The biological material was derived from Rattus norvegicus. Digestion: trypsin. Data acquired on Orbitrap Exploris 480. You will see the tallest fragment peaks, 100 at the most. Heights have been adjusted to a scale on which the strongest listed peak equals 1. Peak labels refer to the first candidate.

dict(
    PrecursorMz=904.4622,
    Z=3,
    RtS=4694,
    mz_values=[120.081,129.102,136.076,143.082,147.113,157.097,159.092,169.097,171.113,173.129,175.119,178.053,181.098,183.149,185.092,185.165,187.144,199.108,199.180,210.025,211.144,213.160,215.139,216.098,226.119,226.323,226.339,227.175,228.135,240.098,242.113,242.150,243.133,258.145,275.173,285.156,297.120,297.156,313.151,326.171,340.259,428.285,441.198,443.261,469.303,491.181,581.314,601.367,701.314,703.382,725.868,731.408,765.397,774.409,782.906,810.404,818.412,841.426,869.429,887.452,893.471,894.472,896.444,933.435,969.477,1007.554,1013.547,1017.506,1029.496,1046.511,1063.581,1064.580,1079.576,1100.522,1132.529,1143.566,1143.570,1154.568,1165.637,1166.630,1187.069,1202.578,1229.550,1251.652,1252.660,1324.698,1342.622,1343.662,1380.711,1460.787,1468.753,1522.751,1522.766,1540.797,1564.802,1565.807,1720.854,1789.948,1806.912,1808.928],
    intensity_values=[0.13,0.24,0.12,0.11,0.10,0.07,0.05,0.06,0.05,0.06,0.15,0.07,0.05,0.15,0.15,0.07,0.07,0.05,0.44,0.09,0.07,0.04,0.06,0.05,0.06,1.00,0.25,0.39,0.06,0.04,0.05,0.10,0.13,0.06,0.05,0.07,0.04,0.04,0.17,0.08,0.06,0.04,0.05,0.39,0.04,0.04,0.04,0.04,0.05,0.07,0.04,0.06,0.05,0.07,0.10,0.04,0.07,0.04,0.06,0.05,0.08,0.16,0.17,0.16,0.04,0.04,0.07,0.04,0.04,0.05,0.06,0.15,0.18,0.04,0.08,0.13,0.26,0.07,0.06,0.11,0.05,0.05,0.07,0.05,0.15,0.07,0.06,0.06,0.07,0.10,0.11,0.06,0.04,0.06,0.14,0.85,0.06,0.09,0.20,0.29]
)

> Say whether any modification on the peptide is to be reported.
Yes, the following: oxidation on M19.

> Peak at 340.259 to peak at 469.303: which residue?
The two peaks differ by 129.044; this matches glutamate (E), residue mass 129.043.

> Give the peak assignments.
ion	m/z
y1	147.113
y2	275.173
y4	443.261
y6	703.382
y7	818.412
y8	933.435
y9	1046.511
y10	1143.570
b2	227.175
b3	340.259
b4	469.303
b8	1013.547
y1-H2O	129.102
y2-NH3	258.145
y9-NH3	1029.496
y10-CH4SO	1079.576
a2	199.180
internal-PAQ	297.156
internal-PID	326.171
internal-PIDD	441.198
internal-DDLM(+15.99)	491.181
internal-PIDDLM(+15.99)	701.314

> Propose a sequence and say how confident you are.
LLIEMEQRLEQGQPIDDLM(+15.99)PAQK
Match confidence: 99%
Probably co-isolated: AAVPSGASTGIYEALELR [z=2] - b2 143.082, y1 175.119, b3 242.150, y5 601.367, y7 893.471, y9 1063.581, y11 1251.652